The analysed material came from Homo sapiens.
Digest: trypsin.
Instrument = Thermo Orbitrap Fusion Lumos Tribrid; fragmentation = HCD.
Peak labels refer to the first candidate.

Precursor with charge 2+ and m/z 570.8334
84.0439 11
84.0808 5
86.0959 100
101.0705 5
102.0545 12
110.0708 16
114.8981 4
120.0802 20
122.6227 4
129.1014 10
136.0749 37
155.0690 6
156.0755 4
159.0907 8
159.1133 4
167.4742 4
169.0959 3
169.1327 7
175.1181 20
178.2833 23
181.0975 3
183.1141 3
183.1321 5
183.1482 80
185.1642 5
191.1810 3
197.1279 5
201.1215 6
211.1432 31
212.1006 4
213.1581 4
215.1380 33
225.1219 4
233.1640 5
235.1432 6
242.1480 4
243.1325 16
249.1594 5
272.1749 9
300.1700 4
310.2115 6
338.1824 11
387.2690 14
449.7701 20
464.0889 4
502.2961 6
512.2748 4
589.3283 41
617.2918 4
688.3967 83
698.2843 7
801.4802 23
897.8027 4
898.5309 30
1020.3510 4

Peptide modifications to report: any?
No reportable modification.

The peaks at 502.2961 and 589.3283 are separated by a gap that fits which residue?
Here the gap is 87.0322, a match for serine (S) with its residue mass of 87.0320.

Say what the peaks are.
175.12 [y1], 387.27 [y3], 502.30 [y4], 589.33 [y5], 688.40 [y6], 801.48 [y7], 898.53 [y8], 449.77 [y8^2], 243.13 [b2], 225.12 [b2-H2O], 215.14 [a2], 183.15 [PI-CO internal], 185.16 [IV-CO internal], 211.14 [PI internal], 213.16 [IV internal], 310.21 [PIV internal], 84.04 [Imm-E-H2O], 86.10 [Imm-L/I], 102.05 [Imm-E]

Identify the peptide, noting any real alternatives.
  LEPIVSDVIR	secure, 99%

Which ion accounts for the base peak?
Ion Imm-L/I is the peak at m/z 86.0959: the immonium ion of leucine or isoleucine.

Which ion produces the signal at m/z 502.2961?
The annotation at m/z 502.2961 is y4, which stands for the last 4 residues (DVIR), charge 1+.

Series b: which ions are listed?
b2.

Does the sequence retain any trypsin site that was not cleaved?
No missed cleavages.